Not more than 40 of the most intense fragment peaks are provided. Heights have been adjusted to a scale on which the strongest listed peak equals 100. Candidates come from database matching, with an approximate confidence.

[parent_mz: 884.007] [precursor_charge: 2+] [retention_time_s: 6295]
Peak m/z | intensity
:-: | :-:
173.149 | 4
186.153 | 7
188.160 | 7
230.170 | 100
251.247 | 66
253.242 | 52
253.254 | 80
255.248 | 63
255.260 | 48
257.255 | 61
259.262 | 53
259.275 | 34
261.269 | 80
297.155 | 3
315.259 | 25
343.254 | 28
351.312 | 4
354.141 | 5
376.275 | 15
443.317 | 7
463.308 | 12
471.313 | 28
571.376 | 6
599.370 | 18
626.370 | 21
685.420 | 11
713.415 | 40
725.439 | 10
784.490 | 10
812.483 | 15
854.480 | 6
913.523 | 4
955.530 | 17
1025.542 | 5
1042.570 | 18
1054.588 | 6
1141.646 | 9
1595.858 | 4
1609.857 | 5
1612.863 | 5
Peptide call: (tmt)-LQQNVTEVYSK(tmt) (prob. 99%)
PTMs: a TMT 6/10/11-plex tag on the N-terminus and a TMT 6/10/11-plex tag on K11 | Matched intensity: 42% | Cleavages seen: 10 of 10 | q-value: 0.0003
Ions assigned: y1 +K(tmt) (376.275), y2 +S (463.308), y3 +Y (626.370), y4 +V (725.439), y5 +E (854.480), y6 +T (955.530), y7 +V (1054.588), b1 +(tmt)-L (343.254), b2 +Q (471.313), b3 +Q (599.370), b4 +N (713.415), b5 +V (812.483), b6 +T (913.523), b7 +E (1042.570), b8 +V (1141.646), b7-NH3 (1025.542), a1 (315.259), a2 (443.317), a3 (571.376), a4 (685.420), a5 (784.490), cleaved tag (230.170)

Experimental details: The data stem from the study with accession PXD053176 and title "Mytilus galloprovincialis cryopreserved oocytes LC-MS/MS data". Source organism: Mytilus galloprovincialis. The study tests how two cryoprotectants, dimethyl sulfoxide and ethylene glycol, affect Mediterranean mussel oocytes, either alone with flash freezing or followed by monitored slow freezing, against seawater controls. Oocytes from four females were split into five treatments. The 20 samples were TMT-labelled and pooled, so each run holds a mix of conditions. Protease used: trypsin. Instrument: LTQ Orbitrap Elite.